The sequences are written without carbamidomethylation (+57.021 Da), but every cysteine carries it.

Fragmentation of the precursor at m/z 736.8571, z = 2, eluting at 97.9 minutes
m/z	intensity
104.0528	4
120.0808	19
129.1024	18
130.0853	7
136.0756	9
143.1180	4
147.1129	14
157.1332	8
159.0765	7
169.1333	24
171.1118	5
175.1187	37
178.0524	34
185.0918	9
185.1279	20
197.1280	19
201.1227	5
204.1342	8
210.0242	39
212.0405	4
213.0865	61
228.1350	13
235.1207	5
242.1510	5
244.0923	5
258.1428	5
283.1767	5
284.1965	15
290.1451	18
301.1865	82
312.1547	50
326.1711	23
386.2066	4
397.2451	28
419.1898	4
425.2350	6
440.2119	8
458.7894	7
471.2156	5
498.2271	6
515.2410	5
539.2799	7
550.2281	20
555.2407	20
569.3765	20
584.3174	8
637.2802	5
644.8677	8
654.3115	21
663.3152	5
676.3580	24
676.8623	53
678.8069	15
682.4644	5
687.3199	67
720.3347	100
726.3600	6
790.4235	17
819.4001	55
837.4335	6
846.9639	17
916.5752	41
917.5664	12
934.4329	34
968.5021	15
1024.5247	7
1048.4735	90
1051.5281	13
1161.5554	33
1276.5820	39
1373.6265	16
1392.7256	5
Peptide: VPDINDVGLMEDR (confident, 99%)
Modified residues: none | Elemental formula: C61H101N17O23S | Monoisotopic mass: 1471.6977 Da | Explained intensity: 59% | Bond coverage: 12 of 12 | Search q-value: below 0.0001 | Protein match: Malate synthase G (glcB, Q9I636) | Location: 620-632 | Species: Pseudomonas aeruginosa | Measured neutral mass: 1471.700 Da | Order taken from the database: none
Marked peaks:
175.1187	y(1)
290.1451	y(2)
419.1898	y(3)
550.2281	y(4)
663.3152	y(5)
720.3347	y(6)
819.4001	y(7)
934.4329	y(8)
1048.4735	y(9)
1161.5554	y(10)
1276.5820	y(11)
1373.6265	y(12)
687.3199	y(12)(2+)
197.1280	b(2)
312.1547	b(3)
425.2350	b(4)
539.2799	b(5)
654.3115	b(6)
678.8069	y(12)-17(2+)
637.2802	b(6)-17
169.1333	a(2)
397.2451	a(4)
143.1180	int(GL-28)
171.1118	int(GL)
185.0918	int(PD-28)
213.0865	int(PD)
228.1350	int(IN)
326.1711	int(PDI)
440.2119	int(PDIN)
555.2407	int(PDIND)
104.0528	M immonium

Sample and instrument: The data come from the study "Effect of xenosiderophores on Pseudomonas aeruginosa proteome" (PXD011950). The analysed material came from Pseudomonas aeruginosa PAO1. The sample: strain: PAO1; material: cell lysate; medium: iron-starvation medium. Enzyme used for proteolysis: trypsin. Instrument | Q Exactive.